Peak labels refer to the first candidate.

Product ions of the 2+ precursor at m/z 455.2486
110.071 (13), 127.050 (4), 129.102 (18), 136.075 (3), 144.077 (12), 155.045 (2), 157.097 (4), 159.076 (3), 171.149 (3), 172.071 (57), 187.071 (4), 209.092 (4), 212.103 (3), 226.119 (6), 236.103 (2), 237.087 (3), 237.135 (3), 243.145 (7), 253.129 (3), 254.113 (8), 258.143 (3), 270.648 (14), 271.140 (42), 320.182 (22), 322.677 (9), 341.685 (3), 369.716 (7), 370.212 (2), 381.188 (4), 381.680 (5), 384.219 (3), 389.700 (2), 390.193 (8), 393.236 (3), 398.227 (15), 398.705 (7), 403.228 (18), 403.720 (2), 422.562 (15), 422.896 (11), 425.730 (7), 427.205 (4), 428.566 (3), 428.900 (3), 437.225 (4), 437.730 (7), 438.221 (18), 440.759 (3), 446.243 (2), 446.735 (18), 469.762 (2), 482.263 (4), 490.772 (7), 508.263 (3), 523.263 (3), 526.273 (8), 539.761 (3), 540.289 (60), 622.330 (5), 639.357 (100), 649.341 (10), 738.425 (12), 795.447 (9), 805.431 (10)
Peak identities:
403.228 y3 +RDL
540.289 y4 +H
270.648 y4++
639.357 y5 +V
320.182 y5++
738.425 y6 +V
369.716 y6++
795.447 y7 +G
398.227 y7++
172.071 b2 +NG
271.140 b3 +V
370.212 b4 +V
389.700 b7++ +HRD
523.263 y4-NH3
622.330 y5-NH3
155.045 b2-NH3
253.129 b3-H2O
254.113 b3-NH3
381.188 b7-NH3++
144.077 a2
243.145 a3
446.243 precursor-H2O++
446.735 precursor-NH3++
129.102 int GV-CO
157.097 int GV
237.135 int VH
393.236 int VHR
508.263 int VHRD
110.071 Imm-H
Possible identities:
1. NGVVHRDL 99%
Formula: C38H64N14O12
Cleavages seen: 6 of 7
Neutral mass: 908.483 Da
Order not fixed by the main ion series: R6-D7

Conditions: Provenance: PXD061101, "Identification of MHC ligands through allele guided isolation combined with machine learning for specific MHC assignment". Organism: Homo sapiens. Conditions of this sample: strain: LP-1; material: cell line MHC class I immunopeptides; extract: 35% acetonitrile C18 elution. No protease was added before measurement. Fragmentation: HCD; instrument: Q Exactive.